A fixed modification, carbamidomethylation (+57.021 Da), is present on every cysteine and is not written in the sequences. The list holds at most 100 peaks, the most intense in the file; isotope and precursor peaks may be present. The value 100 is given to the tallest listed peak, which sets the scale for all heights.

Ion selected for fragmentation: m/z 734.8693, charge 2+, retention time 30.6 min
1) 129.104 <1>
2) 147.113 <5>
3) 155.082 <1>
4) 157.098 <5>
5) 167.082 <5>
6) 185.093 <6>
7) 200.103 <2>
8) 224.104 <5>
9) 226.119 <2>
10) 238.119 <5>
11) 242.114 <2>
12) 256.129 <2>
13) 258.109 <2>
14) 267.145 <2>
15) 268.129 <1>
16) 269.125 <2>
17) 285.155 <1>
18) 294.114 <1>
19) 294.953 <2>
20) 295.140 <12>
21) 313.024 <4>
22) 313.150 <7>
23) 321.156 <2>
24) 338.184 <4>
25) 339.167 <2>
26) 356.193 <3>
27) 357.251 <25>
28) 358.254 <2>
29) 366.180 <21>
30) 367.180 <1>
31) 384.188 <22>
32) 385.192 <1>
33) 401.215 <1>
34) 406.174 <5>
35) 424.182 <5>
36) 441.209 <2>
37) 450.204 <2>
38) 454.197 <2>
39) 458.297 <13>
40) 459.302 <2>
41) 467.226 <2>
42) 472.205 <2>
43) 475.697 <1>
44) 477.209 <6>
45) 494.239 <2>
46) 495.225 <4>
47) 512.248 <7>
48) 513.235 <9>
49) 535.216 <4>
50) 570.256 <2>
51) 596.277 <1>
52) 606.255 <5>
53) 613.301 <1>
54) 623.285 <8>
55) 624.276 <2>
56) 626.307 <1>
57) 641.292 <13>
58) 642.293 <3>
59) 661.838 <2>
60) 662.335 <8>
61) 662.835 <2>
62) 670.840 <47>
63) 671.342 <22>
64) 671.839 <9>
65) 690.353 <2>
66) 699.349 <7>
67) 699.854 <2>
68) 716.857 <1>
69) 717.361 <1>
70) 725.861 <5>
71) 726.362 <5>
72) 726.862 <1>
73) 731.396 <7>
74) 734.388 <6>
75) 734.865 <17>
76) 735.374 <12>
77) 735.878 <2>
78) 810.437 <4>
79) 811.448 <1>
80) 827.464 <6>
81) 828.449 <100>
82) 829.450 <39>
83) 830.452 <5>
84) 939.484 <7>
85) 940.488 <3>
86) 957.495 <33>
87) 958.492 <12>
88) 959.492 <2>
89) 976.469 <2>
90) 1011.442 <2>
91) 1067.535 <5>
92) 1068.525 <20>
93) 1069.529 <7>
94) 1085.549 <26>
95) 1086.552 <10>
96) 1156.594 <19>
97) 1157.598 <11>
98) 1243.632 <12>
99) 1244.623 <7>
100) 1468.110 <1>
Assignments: y1 147.113; y3 357.251; y4 458.297; y7 731.396; y8 828.449; y9 957.495; y10 1085.549; y11 1156.594; y12 1243.632; y13 2+ 670.840; y14 2+ 699.349; b3 226.119; b4 313.150; b5 384.188; b6 512.248; b7 641.292; b11 1011.442; y1-H2O 129.104; y8-H2O 810.437; y9-H2O 939.484; y10-H2O 1067.535; y10-NH3 1068.525; y12-H2O 2+ 613.301; y13-H2O 2+ 661.838; y13-NH3 2+ 662.335; y14-H2O 2+ 690.353; b4-H2O 295.140; b5-H2O 366.180; b6-H2O 494.239; b6-NH3 495.225; b7-H2O 623.285; a4 285.155; a5 356.193; precursor-H2O 2+ 725.861; precursor 2+ 734.865; internal-GP 155.082; internal-PS-CO 157.098; internal-PS-H2O 167.082; internal-PS 185.093; internal-AQ 200.103; internal-GPS-H2O 224.104; internal-PSA-H2O 238.119; internal-GPS 242.114; internal-PSA 256.129; internal-QE 258.109; internal-PGSQ[+0.9840]T 472.205; internal-PSAQE 513.235; y3 iso1 358.254; b5-H2O iso1 367.180; b5 iso1 385.192; y4 iso1 459.302; b7 iso1 642.293; y13-NH3 2+ iso1 662.835; y13 2+ iso1 671.342; y13 2+ iso2 671.839; y14 2+ iso1 699.854; precursor-H2O 2+ iso1 726.362; precursor-H2O 2+ iso2 726.862; y8-H2O iso1 811.448; y8 iso1 829.450; y8 iso2 830.452; y9-H2O iso1 940.488; y9 iso1 958.492; y9 iso2 959.492; y10-NH3 iso1 1069.529; y10 iso1 1086.552; y11 iso1 1157.598
Putative peptide: AGPSAQEPGSQ[+0.9840]TPLK (prob. 99%)
Calculated mass: 1467.7205 Da; Error: +2.4 ppm; Protein's organism: Homo sapiens; Measured neutral mass: 1467.724 Da

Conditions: In terms of species, the sample is from Homo sapiens. Enzyme: trypsin. Fragment ions were generated by HCD.